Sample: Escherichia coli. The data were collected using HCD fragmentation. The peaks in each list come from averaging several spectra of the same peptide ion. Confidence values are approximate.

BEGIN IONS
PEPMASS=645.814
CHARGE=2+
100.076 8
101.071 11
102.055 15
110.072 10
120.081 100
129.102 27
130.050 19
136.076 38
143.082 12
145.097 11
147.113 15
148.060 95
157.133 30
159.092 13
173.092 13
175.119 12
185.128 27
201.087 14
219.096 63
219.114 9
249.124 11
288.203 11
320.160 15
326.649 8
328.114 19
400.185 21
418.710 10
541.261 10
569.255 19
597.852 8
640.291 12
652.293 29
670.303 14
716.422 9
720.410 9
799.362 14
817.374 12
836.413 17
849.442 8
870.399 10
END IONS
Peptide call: IAPDDGALTFAAE (90%)
Mods: none | Calculated monoisotopic mass: 1289.6139 Da | Protein match: 6-phosphogluconolactonase (pgl, P52697) | Position in protein: 65-77 | Organism: Escherichia coli | Order not shown by the fragments: I1-A2, P3-G6, L8-A11
Peak identities: 102.055 [imm E], 120.081 [imm F], 130.050 [y1-18], 143.082 [internal AA], 148.060 [y1], 157.133 [a2], 185.128 [b2], 201.087 [y2-18], 219.096 [y2], 219.114 [internal FA], 249.124 [internal TF], 320.160 [internal TFA], 328.114 [internal PDD], 541.261 [a6], 569.255 [b6], 640.291 [b7], 836.413 [b9-18]